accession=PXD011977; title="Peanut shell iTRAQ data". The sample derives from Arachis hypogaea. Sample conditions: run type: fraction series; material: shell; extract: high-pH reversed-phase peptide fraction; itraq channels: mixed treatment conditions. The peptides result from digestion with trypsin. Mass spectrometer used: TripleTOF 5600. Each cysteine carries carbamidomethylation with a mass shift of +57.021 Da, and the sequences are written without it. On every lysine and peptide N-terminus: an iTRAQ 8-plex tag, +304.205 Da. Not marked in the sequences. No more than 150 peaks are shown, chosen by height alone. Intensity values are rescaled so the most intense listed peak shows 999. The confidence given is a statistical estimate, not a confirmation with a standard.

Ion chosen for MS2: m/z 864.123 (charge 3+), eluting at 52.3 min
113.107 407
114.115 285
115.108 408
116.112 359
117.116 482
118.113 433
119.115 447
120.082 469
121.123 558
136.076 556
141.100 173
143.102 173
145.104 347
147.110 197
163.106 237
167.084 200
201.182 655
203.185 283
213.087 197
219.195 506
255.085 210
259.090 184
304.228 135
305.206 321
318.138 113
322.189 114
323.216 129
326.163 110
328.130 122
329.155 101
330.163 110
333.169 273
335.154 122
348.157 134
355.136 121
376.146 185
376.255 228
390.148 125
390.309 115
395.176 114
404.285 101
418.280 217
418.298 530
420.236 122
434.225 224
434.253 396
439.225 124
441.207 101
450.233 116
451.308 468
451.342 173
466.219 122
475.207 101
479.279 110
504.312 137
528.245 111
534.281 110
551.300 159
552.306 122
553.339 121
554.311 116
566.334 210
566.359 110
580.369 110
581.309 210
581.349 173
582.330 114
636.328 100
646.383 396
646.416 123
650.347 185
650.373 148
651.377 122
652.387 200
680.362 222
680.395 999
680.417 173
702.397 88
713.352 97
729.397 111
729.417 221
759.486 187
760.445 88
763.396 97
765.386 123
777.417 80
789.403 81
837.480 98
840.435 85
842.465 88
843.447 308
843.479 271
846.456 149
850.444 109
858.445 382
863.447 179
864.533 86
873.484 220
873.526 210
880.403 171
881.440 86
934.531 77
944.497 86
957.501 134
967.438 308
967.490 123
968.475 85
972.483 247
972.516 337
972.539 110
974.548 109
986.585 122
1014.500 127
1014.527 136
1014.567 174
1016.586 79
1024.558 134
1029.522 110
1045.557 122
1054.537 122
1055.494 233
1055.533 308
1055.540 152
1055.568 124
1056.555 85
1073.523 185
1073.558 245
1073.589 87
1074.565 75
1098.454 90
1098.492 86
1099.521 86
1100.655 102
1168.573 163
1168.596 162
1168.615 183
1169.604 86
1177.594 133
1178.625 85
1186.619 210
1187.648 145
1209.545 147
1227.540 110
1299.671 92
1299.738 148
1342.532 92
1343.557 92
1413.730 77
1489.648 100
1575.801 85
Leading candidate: EFVYETLLNYGVEYDK
Confidence: almost certain, 99%
Mods: only the fixed ones; Calculated mass: 2589.3464 Da; Cleavages seen: 15 of 15; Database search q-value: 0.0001; Precursor neutral mass: 2589.347 Da
Fragment assignments: 113.11 (reporter) | 114.12 (reporter) | 115.11 (reporter) | 116.11 (reporter) | 117.12 (reporter) | 118.11 (reporter) | 119.12 (reporter) | 136.08 (Imm-Y) | 434.25 (b1) | 451.31 (y1) | 553.34 (a2) | 566.33 (y2) | 581.31 (b2) | 652.39 (a3) | 680.40 (b3) | 729.42 (y3) | 840.44 (y4-H2O) | 843.45 (b4) | 858.45 (y4) | 944.50 (a5) | 957.50 (y5) | 972.48 (b5) | 1014.53 (y6) | 1055.53 (b6-H2O) | 1073.56 (b6) | 1074.57 (b6 M+1) | 1168.62 (b7-H2O) | 1177.59 (y7) | 1186.62 (b7) | 1299.74 (b8) | 1413.73 (b9)